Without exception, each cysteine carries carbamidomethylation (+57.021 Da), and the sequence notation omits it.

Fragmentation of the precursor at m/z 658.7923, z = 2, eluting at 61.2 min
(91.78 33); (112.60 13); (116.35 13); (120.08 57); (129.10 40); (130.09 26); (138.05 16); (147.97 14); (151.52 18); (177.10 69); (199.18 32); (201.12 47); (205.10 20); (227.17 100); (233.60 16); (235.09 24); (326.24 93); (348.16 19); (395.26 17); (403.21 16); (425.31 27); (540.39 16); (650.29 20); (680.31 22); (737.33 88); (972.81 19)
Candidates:
1. GFGGGGFGGGYGGGGR, 90%
Modified residues: none | Formula: C57H77N19O18 | Calculated monoisotopic mass: 1315.5694 Da | Precursor error: +0.5 ppm | Bonds covered: 4 of 15 | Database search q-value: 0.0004 | From protein: Keratin, type II cytoskeletal 1b (Krt77, Q6IFZ6) | Protein's organism: Mus musculus | Stretches of unproven order: G1-F2, G3-F7, G9-Y11, G12-R16
Peak labels:
(91.78 33) none; (112.60 13) none; (116.35 13) none; (120.08 57) immonium F; (129.10 40) none; (130.09 26) none; (138.05 16) none; (147.97 14) none; (151.52 18) none; (177.10 69) a2; (199.18 32) none; (201.12 47) none; (205.10 20) b2; (227.17 100) none; (233.60 16) none; (235.09 24) none; (326.24 93) none; (348.16 19) none; (395.26 17) none; (403.21 16) y5; (425.31 27) none; (540.39 16) none; (650.29 20) precursor-17(2+); (680.31 22) y8; (737.33 88) y9; (972.81 19) none

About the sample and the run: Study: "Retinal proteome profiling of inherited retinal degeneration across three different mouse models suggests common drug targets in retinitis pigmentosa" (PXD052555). The sample originates from Mus musculus. Experimental condition: material: retina; genotype: Pde6b rd10 homozygous; health: retinitis pigmentosa model; time: postnatal day 38; setting: dark rearing to postnatal day 28, then cyclic light rearing for 9 days; sex: male. Protease: trypsin. Recorded with HCD fragmentation (instrument: Q Exactive).